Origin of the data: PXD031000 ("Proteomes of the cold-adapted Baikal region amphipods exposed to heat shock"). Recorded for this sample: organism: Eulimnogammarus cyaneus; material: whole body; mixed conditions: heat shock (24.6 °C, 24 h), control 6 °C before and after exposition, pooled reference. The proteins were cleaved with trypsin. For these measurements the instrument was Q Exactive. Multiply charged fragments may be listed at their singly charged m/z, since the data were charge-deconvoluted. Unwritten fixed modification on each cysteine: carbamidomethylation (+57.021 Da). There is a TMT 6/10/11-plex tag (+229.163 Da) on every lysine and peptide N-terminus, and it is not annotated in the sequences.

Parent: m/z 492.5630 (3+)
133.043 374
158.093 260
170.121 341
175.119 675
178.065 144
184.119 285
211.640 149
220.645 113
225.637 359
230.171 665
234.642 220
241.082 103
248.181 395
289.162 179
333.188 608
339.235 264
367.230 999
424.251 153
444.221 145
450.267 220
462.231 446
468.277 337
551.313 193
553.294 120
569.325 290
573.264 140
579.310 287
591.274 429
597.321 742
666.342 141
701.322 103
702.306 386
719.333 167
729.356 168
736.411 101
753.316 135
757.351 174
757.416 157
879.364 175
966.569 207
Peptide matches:
* HTECQEEGTR (confident)
Mods: only the fixed ones
Calculated monoisotopic mass: 1474.6673 Da
Precursor error: -0.1 ppm
Matched intensity: 77%
Bond coverage: 8 of 9
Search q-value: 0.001
Peaks accounted for:
175.119  y1+
333.188  y3+
462.231  y4+
591.274  y5+
719.333  y6+
879.364  y7+
367.230  b1+
184.119  b1++
468.277  b2+
234.642  b2++
597.321  b3+
757.351  b4+
158.093  y1-NH3+
444.221  y4-H2O+
573.264  y5-H2O+
701.322  y6-H2O+
702.306  y6-NH3+
450.267  b2-H2O+
225.637  b2-H2O++
579.310  b3-H2O+
339.235  a1+
569.325  a3+
729.356  a4+
133.043  Imm-C(cam)
230.171  intact tag